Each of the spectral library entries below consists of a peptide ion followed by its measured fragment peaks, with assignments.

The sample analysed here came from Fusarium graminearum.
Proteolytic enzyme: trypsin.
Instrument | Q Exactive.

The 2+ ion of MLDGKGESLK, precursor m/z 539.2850
77.1671 1
84.0452 3 immonium E-H2O
84.0816 18 immonium K-NH3
86.0973 28 immonium L/I
87.0564 1
101.0716 2
102.0562 1 immonium E
104.0536 46 immonium M
110.0715 1
112.3910 1
120.0816 1
128.0712 1
129.1029 21 y1-H2O
130.0867 13 y1-NH3
136.0759 4
143.1182 2
145.0976 10
147.1133 16 y1
149.0453 2
159.0770 1
160.0432 1
167.0553 1
169.1344 2
172.1160 31
173.0926 6
173.1295 2 internal SL-CO
175.1193 4
178.0534 2
186.1246 2 internal GK
189.4830 1
197.1287 2
200.1125 1
201.1242 2 internal SL
210.0248 1
215.1393 2
217.1376 100 a2
219.1339 1
243.0876 2
245.1323 13 b2
260.1957 2 y2
283.1411 4
289.1620 3
299.0638 2
300.0616 2
301.0603 4
301.1522 3 internal DGK
340.1608 1
346.9752 1
347.2304 6 y3
359.7087 10 y7++
360.1596 3 b3
369.1787 1
381.4292 1
386.2012 1
387.1901 2 internal GESL
396.2285 1
408.2186 3 y8-H2O++
408.7149 2
417.0357 4
417.2227 25 y8++
459.2217 2
464.7572 5 y9-H2O++
473.7651 14 y9++
476.2751 2 y4
487.2187 5
497.2752 2
506.7690 1
515.2761 2
521.7725 1
529.2503 1
530.2817 3 precursor-H2O++
533.2949 14 y5
534.2870 2
556.2372 2
572.3084 2
574.2478 4
600.3036 1
604.3004 1
635.3155 4
659.3369 2
661.3892 4 y6
669.3224 3
687.3330 7
705.3477 3
718.4120 17 y7
748.4011 1
800.3968 2
815.4330 7 y8-H2O
816.4174 6 y8-NH3
818.3849 2
833.4387 69 y8
888.4600 2
906.4702 3
928.5000 2
933.9789 1
946.5248 12 y9
970.4748 1
Posterior probability: 99%

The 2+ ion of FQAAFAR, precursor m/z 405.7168
70.0661 4
72.0817 5
84.0453 1 immonium Q-NH3
84.0817 2
86.0972 8
110.0720 1
112.0876 1 immonium R-NH3
120.0813 100 immonium F
129.1026 1
131.0495 3
136.0763 4
158.0924 2 y1-NH3
165.1027 29
175.1194 10 y1
183.1133 3
186.0920 2
200.1400 1
219.1499 2
242.0816 4
247.1443 1
248.1397 1 a2
255.1089 2
259.1087 7 b2-NH3
262.1188 2
272.1361 6
276.1352 14 b2
288.2043 1
289.1626 5
323.1779 7
402.1784 2
419.2034 3
436.2311 16
518.2755 2 y5-NH3
535.3002 32 y5
646.3329 8 y6-NH3
663.3587 5 y6
Posterior probability: 90%

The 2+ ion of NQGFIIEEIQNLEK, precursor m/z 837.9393
120.0813 16 immonium F
129.1026 7 y1-H2O
130.0865 4 y1-NH3
132.0771 36
136.0759 12
147.1135 8 y1
175.1198 7
184.0722 4
192.1026 7
201.1239 7
209.0561 13
215.1140 5 a2
226.0827 45 b2-NH3
228.1356 5 internal NL
229.1200 4
233.1659 8 internal FI-CO
237.1241 5
240.1334 4
242.1500 5 internal IQ
243.1096 100 b2
243.1334 9 internal IE
258.1456 7 y2-H2O
259.0933 5 internal EE
261.1609 7 internal FI
262.1525 10
265.0950 6
265.1195 4
266.0763 7
276.1562 6 y2
283.1040 23 b3-NH3
300.1310 70 b3
300.1637 5
318.1815 13 internal GFI
333.1555 9 internal QGF
334.1404 11
339.1689 5
348.1927 6
354.1682 5 internal IEE-H2O
356.1909 7
361.1505 5
372.1772 11 internal IEE
384.1686 5
385.1505 14
389.2412 8 y3
401.2190 7
402.1790 12
412.1625 7
413.1475 9
419.2038 26 a4
430.1730 17 b4-NH3
447.1974 32 b4
456.2231 6
481.3776 4
485.2536 12
498.2346 4
500.2351 5 internal EEIQ
502.2851 4
503.2839 32 y4
515.2607 5
525.2474 5
526.2325 5
532.2886 5 a5
543.2579 6 b5-NH3
560.2906 10 b5
581.2949 5
598.3251 4
599.3087 4
613.3238 7
614.3190 16 y5-NH3
631.3431 23 y5
667.3612 4
685.3511 5
689.3566 7
710.3437 6
727.3715 11
728.3635 4
744.4304 22 y6
771.9117 4 y13-H2O++
823.4283 4
840.4480 8
856.4333 5
873.4771 26 y7
874.4687 10
954.5065 4
984.5053 5 y8-H2O
985.5059 7
1002.5143 58 y8
1028.5006 6
1098.5763 5 y9-NH3
1115.5968 94 y9
1117.5844 5
1228.6869 49 y10
1249.1489 4
1375.7471 12 y11
1376.7321 6
1415.7537 6 y12-NH3
1432.7758 41 y12
1434.7505 5
1443.6760 5
1686.8179 6
Posterior probability: 99%

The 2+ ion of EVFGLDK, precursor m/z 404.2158
70.0659 2
72.0817 15 immonium V
84.0452 5 immonium E-H2O
84.0816 8 immonium K-NH3
86.0973 15 immonium L/I
102.0556 8 a1
104.0537 1
110.0720 2
120.0813 100 immonium F
129.1028 11 y1-H2O
130.0868 6 y1-NH3
138.0923 2
143.1186 3 internal GL-CO
147.1133 18 y1
155.1185 1
156.1025 2
166.9662 3
167.0822 4
168.9615 2
171.1133 4 internal GL
175.1196 2
177.1026 4 internal FG-CO
183.1134 45
185.0922 2
195.0521 1
201.1239 34 a2
205.0978 9 internal FG
211.1086 5 b2-H2O
219.1497 1
226.1194 4
229.1187 4 b2
232.1407 3
233.0957 2
244.1296 5 y2-H2O
245.1144 2 y2-NH3
262.1404 31 y2
286.1412 3 internal GLD
290.1609 10 y5++
318.1813 3 internal FGL
345.2250 3
358.1765 4 b3-H2O
375.2249 9 y3
397.2087 1
415.1990 2 b4-H2O
432.2466 41 y4
433.2081 3 b4
433.2608 3
492.2948 1
549.3166 3
579.3154 17 y5
Posterior probability: 99%

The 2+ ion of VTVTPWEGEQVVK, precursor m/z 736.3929
102.0558 2 immonium E
110.0719 4
120.0815 9
125.0717 4
128.1075 11
129.1027 11 y1-H2O
130.0869 6 y1-NH3
136.0760 11
138.0915 2
141.1025 2
147.1132 12 y1
155.1183 3
159.0771 3 internal EG-CO
159.0924 6 immonium W
171.1136 4 internal TP-CO
173.1290 35 a2
175.1196 4
183.1134 31 b2-H2O
183.1492 2
187.0717 2 internal EG
199.1085 3 internal TP
201.1240 60 b2
211.1438 2
223.1083 2
237.1602 4
240.1358 2
246.1818 7 y2
256.1450 11
258.1451 4
282.1819 47 b3-H2O
284.1352 11
284.1624 8 internal TVT-H2O
286.1400 2
300.1945 4 b3
302.1718 14 internal TVT
315.1304 3 internal GEQ
330.6796 2
345.2502 3 y3
356.2202 3
357.2139 2
373.2466 2 a4
383.2313 7 b4-H2O
391.2152 3
401.2415 13 b4
408.1432 2
413.1834 10 internal PWE
414.1965 5 internal GEQV
426.1647 2
426.7346 3
444.1779 3
450.2155 3
473.3138 9 y4
479.2409 2 y8-NH3++
487.7529 2 y8++
513.2687 2
536.2794 49 y9++
543.2401 4
563.2981 2
571.2511 3
577.7953 2 y10-H2O++
586.8026 11 y10++
599.2472 7 internal PWEGE
602.3533 3 y5
616.2745 3
627.3331 2 y11-H2O++
642.3192 3
659.3729 22 y6
660.3531 24
677.8553 3 y12-H2O++
712.3944 2
727.2980 10
770.4091 4 y7-H2O
773.4376 5
781.4199 2
788.4173 23 y7
798.3726 5
799.4188 3
808.3665 3
826.3743 18
828.3681 3
888.4640 3
889.4527 2
909.4066 2
910.4102 2
925.4454 10
927.4221 5
943.4416 2
974.4975 22 y8
987.5161 2
1010.5178 3
1017.5074 3
1026.4900 3
1053.5397 2 y9-H2O
1054.5261 3 y9-NH3
1071.5505 100 y9
1128.5604 3
1172.5997 23 y10
1180.5648 2
1267.5885 3
1271.6638 9 y11
Posterior probability: 99%

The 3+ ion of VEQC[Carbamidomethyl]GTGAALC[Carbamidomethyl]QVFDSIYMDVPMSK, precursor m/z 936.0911
200.1400 2
201.1058 5 internal PM-CO
201.1240 4 a2
203.0664 2 internal DS
216.1352 4 y2-H2O
219.1134 2
229.1000 4 internal PM
229.1198 3 b2
234.1453 18 y2
258.1089 2 internal EQ
263.1036 4 internal FD
267.1176 3 internal YM-CO
272.0703 2
274.1221 2 internal LC[Carbamidomethyl]
289.0971 18 internal QC[Carbamidomethyl]
295.1117 2 internal YM
298.1405 2
316.1308 7 internal PMS
332.1252 5 internal FDS-H2O
334.1422 2
350.1343 5 internal FDS
357.1779 7 b3
360.1703 2
362.1728 2 internal VFD
365.1865 7 y3
388.1651 6 internal C[Carbamidomethyl]QV
402.1808 5 internal LC[Carbamidomethyl]Q
410.1389 9 internal YMD
417.2128 2
427.1985 2
437.6928 3
444.2282 6 y4-H2O
445.2147 2 y4-NH3
447.1664 2 internal QC[Carbamidomethyl]GT
462.2391 100 y4
473.2139 3
481.2137 2
487.1631 2
490.2279 1 internal QVFD
494.2337 4
500.1902 2
501.2491 2 internal LC[Carbamidomethyl]QV
509.2069 2 internal YMDV
517.2094 4 b4
518.2062 2
528.7463 2
540.1914 2
558.1970 4
561.3086 18 y5
572.2886 3
573.7575 2
574.2419 4
601.2793 2
613.2768 2
629.2423 3
631.2858 2
638.7792 1
646.2693 2
650.2554 3
657.2643 5 b6-H2O
675.2765 6 b6
676.3399 10 y6
686.2621 2
687.8112 4
700.3428 2
714.2879 2 b7-H2O
732.3009 2 b7
757.3035 2
759.3417 4
775.3218 2
785.3265 5 b8-H2O
803.3371 11 b8
807.3751 15 y7
832.3638 2
850.3885 2
854.3478 2
856.3636 10 b9-H2O
858.3989 2
872.3589 2
874.3745 18 b9
876.3967 2
969.4470 5 b10-H2O
970.4396 35 y8
987.4576 12 b10
1018.4388 2
1083.5172 6 y9
1129.4753 3 b11-H2O
1147.4888 3 b11
1170.5579 9 y10
1257.5343 2 b12-H2O
1258.5330 2 b12-NH3
1275.5511 7 b12
1285.5873 8 y11
1356.6095 2 b13-H2O
1374.6271 5 b13
1375.6063 3
1432.6542 14 y12
1531.7186 3 y13
1532.7351 3 y13 M+1
1705.7397 2 b16-H2O
Posterior probability: 99%